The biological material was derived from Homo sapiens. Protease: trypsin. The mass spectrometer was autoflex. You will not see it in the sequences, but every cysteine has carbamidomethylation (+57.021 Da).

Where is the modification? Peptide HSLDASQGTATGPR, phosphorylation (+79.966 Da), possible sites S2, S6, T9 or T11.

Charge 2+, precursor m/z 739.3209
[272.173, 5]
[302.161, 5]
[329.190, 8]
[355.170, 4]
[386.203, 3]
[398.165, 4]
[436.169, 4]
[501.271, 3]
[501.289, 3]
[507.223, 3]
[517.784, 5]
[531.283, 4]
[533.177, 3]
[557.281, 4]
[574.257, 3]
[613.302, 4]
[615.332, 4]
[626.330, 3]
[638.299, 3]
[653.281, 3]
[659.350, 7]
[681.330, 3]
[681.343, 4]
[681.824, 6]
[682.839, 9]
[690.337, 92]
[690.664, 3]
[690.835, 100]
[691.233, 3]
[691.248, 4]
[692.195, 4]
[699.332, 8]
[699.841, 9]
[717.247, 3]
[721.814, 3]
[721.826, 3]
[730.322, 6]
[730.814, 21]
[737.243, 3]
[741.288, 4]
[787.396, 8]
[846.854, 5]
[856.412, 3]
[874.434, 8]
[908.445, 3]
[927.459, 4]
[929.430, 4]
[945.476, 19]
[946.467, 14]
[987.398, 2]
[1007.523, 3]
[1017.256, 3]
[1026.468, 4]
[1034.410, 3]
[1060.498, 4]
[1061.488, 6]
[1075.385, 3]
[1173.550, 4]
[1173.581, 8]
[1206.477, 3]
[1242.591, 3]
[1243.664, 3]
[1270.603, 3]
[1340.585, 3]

Localization to S2 is in line with y9 at 874.434, y10 at 945.476 and y12 at 1173.581; localization to S6 is not. Checked against y8 at 787.396, y9 at 874.434 and y10 at 945.476: S2 fits, no fit for T9. It is S2, and not T11, that fits y8 at 787.396, y9 at 874.434 and y10 at 945.476. HS(+79.97)LDASQGTATGPR, modified at S2.

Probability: 99%
Fragment assignments:
690.835 precursor-H3PO4 2+ isotope
690.337 precursor-H3PO4 2+
730.814 precursor-NH3 2+
945.476 y10
874.434 y9
787.396 y8
1173.581 y12
329.190 y3
659.350 y7
730.322 precursor-H2O 2+
272.173 y2
927.459 y10-H2O
1060.498 y11
691.248 b6
1340.585 y13
533.177 b4
1242.591 y13-H3PO4
501.271 y5
856.412 y9-H2O
1206.477 b12